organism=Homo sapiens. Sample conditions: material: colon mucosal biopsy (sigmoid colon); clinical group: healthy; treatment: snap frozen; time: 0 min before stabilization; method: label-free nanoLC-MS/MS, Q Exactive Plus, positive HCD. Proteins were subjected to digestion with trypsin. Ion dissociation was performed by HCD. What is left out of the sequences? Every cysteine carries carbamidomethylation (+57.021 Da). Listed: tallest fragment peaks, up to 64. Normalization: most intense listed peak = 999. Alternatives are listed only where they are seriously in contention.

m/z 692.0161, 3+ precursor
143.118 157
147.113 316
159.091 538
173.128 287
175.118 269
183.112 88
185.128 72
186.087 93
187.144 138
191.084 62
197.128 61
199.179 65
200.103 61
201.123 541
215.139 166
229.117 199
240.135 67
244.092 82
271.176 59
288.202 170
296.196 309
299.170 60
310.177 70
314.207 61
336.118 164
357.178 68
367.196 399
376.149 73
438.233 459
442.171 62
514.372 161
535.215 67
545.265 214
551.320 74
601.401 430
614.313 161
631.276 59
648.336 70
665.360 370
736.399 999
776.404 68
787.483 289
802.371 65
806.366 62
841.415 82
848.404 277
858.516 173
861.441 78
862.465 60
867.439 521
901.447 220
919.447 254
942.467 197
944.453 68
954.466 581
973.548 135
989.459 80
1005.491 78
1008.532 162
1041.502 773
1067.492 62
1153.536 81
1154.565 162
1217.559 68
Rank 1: VTIAQGYDALSSMANIAGYK isolated at M+1
Probability correct: 90%
PTMs: none | Molecular formula: C91H145N23O30S | Monoisotopic mass: 2072.0248 Da | Measured neutral mass: 2073.026 Da (M+1 peak)
Fragment ions:
143.118 157 ?
147.113 316 y_1
159.091 538 ?
173.128 287 a_2
175.118 269 ?
183.112 88 b_2-H2O
185.128 72 internal IA
186.087 93 internal QG
187.144 138 internal TI-CO
191.084 62 ?
197.128 61 internal TI-H2O
199.179 65 ?
200.103 61 internal AQ
201.123 541 b_2
215.139 166 internal TI
229.117 199 ?
240.135 67 ?
244.092 82 ?
271.176 59 ?
288.202 170 ?
296.196 309 b_3-H2O
299.170 60 internal ANI
310.177 70 y_2
314.207 61 b_3
336.118 164 internal GYD
357.178 68 ?
367.196 399 y_3
376.149 73 ?
438.233 459 y_4
442.171 62 ?
514.372 161 ?
535.215 67 ?
545.265 214 ?
551.320 74 y_5
601.401 430 ?
614.313 161 ?
631.276 59 ?
648.336 70 y_6-NH3
665.360 370 y_6
736.399 999 y_7
776.404 68 ?
787.483 289 ?
802.371 65 ?
806.366 62 ?
841.415 82 ?
848.404 277 b_8
858.516 173 ?
861.441 78 ?
862.465 60 ?
867.439 521 y_8
901.447 220 b_9-H2O
919.447 254 b_9
942.467 197 ?
944.453 68 ?
954.466 581 y_9
973.548 135 ?
989.459 80 ?
1005.491 78 ?
1008.532 162 ?
1041.502 773 y_10
1067.492 62 ?
1153.536 81 ?
1154.565 162 ?
1217.559 68 ?